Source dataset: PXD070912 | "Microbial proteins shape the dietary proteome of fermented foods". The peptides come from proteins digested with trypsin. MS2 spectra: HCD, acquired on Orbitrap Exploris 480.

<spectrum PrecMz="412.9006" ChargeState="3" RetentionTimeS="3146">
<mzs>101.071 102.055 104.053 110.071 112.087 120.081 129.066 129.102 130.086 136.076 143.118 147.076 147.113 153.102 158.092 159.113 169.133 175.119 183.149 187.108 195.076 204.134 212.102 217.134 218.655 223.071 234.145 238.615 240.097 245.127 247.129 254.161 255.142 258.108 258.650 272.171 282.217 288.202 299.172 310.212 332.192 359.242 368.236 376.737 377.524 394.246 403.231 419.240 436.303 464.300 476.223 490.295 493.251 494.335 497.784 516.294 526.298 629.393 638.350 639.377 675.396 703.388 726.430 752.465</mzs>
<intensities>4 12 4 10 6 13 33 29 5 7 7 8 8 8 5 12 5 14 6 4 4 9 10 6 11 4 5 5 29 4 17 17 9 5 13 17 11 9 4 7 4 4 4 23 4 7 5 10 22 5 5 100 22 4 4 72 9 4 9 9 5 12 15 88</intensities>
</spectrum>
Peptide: unassigned